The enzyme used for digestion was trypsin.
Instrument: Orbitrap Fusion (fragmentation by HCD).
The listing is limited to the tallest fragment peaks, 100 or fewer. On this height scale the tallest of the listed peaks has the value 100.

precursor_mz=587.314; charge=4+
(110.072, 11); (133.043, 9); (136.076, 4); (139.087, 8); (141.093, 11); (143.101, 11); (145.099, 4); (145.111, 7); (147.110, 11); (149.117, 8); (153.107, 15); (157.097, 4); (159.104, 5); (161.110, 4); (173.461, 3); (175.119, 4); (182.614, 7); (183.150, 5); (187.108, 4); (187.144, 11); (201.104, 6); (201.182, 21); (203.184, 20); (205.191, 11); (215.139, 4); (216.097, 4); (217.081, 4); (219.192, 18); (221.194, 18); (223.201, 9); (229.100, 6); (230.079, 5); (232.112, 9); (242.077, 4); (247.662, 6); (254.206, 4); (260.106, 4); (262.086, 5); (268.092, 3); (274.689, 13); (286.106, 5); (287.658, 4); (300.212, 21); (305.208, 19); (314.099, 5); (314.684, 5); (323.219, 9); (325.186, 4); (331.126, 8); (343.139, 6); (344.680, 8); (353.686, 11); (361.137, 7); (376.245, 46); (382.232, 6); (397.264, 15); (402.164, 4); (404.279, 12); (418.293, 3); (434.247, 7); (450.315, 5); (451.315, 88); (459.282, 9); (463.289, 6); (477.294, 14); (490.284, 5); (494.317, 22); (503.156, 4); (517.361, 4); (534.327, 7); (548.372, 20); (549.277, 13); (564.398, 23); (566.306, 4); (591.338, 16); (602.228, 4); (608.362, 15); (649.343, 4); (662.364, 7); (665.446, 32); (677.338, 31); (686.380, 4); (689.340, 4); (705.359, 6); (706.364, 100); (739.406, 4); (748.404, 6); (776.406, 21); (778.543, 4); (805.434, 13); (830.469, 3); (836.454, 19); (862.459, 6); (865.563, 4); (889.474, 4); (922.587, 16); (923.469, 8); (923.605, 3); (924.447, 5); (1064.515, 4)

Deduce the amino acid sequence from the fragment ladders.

The 4+ precursor at m/z 587.314 corresponds to a neutral mass of 2345.227 Da.

y series, read from the C-terminus, starting from water plus a proton (19.018):
y1 451.315: +432.297 = K(+304.21)
y2 564.398: +113.083 = L/I
y3 665.446: +101.048 = T
y4 778.543: +113.097 = L/I
y5 865.563: +87.020 = S
y6 922.587: +57.024 = G
The gap from the last y ion to the whole peptide (MH+) is 1423.65, which corresponds to a gap (residues unknown)

b series, N-terminal end first, starting from the mass of a proton (1.007):
b1 376.245: +375.238 = A with the terminal +304.21
b2 477.294: +101.049 = T
b3 591.338: +114.044 = N
b4 706.364: +115.026 = D
b5 805.434: +99.070 = V
b6 862.459: +57.025 = G
b8 1064.515: +202.056 = a gap (could be D + S, in either order)

Across the two ladders, b 1064.515 to the complement of y 922.587: 360.14 = a gap (residues unknown)

These steps get as far as [iTRAQ8plex]-ATNDVG<202.056><360.14>GSLTLK[iTRAQ8plex], leaving the gaps open. L = Leu or Ile.

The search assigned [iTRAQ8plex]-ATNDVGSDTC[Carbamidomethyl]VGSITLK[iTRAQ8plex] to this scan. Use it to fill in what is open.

SD accounts for the 202.056 gap (calc. 202.059).
TC[Carbamidomethyl]V accounts for the 360.14 gap (calc. 360.147).
The peptide's calculated mass is 2345.236 Da.

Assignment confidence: 99%
Fragment ions:
ion	m/z
immonium C(cam)	133.043
internal TND	331.126
b1	376.245
y1	451.315
b2-18	459.282
b2	477.294
y2	564.398
b3	591.338
y3	665.446
b4-17	689.340
b4	706.364
y4	778.543
b5	805.434
b6	862.459
y5	865.563
y6	922.587
b8	1064.515